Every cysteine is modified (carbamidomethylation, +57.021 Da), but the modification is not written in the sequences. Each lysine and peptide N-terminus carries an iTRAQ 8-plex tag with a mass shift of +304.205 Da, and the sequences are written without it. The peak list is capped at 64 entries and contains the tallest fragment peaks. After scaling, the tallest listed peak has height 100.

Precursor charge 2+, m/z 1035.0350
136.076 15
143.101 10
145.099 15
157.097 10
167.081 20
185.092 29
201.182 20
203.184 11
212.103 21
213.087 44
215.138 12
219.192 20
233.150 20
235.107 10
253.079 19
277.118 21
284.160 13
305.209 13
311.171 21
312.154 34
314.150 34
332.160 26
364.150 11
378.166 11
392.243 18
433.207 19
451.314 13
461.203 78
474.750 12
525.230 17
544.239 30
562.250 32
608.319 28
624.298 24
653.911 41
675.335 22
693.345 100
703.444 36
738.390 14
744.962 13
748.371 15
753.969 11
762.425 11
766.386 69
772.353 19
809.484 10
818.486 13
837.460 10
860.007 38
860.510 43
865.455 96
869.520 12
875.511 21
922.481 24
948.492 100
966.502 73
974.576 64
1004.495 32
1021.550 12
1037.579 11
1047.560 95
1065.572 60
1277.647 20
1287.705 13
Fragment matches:
233.150  y2
693.345  y6
1004.495  y9
392.243  b1
608.319  b3
766.386  b5
865.455  b6
966.502  b7
1065.572  b8
1277.647  b10
215.138  y2-H2O
675.335  y6-H2O
748.371  b5-H2O
948.492  b7-H2O
1047.560  b8-H2O
738.390  a5
837.460  a6
1037.579  a8
157.097  internal PS-CO
167.081  internal PS-H2O
185.092  internal PS
213.087  internal PD
235.107  internal SF
277.118  internal FE
284.160  internal VPS
312.154  internal VPD
314.150  internal PSF-H2O
332.160  internal PSF
364.150  internal SFE
378.166  internal FET
461.203  internal PSFE
562.250  internal PSFET
Leading candidate: SSESAVTVPDVPSFETL, probability 0.99
Formula: C84[13C]7H145N20[15N]O33
Error: +1.7 ppm
Explained intensity: 64%
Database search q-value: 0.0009
Neutral mass: 2068.055 Da

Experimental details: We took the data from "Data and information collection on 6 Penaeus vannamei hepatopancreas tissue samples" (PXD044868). The sample is from Penaeus vannamei. Experimental condition: material: hepatopancreas; treatment: white spot syndrome virus infection; time: 12 h post infection. The enzyme used for digestion was trypsin. Run on Q Exactive HF.